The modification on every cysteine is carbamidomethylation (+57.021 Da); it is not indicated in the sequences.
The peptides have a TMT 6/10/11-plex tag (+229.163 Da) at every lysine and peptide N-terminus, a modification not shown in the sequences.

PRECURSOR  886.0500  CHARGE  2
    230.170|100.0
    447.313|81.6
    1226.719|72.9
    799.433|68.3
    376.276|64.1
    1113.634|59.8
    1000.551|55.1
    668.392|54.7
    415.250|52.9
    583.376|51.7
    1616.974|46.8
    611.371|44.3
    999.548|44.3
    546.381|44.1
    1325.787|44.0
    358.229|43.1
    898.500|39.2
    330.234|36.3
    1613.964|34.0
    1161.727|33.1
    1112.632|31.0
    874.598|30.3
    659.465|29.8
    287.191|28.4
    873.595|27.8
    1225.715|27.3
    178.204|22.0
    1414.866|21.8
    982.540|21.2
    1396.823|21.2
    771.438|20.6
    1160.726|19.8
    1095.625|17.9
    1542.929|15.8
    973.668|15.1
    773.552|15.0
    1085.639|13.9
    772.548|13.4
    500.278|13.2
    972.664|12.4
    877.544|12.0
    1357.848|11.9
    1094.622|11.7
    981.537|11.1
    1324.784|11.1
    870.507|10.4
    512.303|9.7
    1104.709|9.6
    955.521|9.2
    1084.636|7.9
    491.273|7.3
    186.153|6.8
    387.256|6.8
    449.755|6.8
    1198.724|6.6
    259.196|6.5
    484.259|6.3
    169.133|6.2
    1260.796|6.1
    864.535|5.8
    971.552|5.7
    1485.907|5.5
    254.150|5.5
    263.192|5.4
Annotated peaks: 230.17 is whole tag | 254.15 is internal GPV | 259.20 is a1 | 287.19 is b1 | 330.23 is a2 | 358.23 is b2 | 376.28 is y1 | 387.26 is a3 | 415.25 is b3 | 447.31 is y2 | 484.26 is internal PVGMV | 512.30 is b4 | 546.38 is y3 | 583.38 is a5 | 611.37 is b5 | 659.47 is y4 | 668.39 is b6 | 771.44 is a7 | 772.55 is y5 | 799.43 is b7 | 870.51 is a8 | 873.60 is y6 | 874.60 is y6 iso1 | 898.50 is b8 | 971.55 is a9 | 972.66 is y7 | 973.67 is y7 iso1 | 981.54 is b9-H2O | 999.55 is b9 | 1000.55 is b9 iso1 | 1084.64 is a10 | 1094.62 is b10-H2O | 1112.63 is b10 | 1160.73 is y9 | 1225.72 is b11 | 1324.78 is b12
Possible identities: {"GAGPVGMVTLLVAK": 0.99}
Elemental formula: C75[13C]8H145N17[15N]2O20S | Error: +0.6 ppm | Intensity explained: 67% | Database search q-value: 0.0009 | Protein match: Sorbitol dehydrogenase (Sord, Q64442) | Taxon: Mus musculus | Measured neutral mass: 1770.085 Da | Cleavage: one end was not made by the enzyme

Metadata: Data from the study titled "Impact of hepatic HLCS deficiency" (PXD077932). The material is from Mus musculus. Conditions of this sample: run type: fraction series; material: liver; genotype: Hlcs floxed; time: 24 h fasted; tmt mix: eGFP-injected control and iCre-injected Hlcs liver knockout; fraction: 24. Protein digestion was performed with trypsin. Instrument used: Orbitrap Fusion Lumos. Fragmentation used: HCD.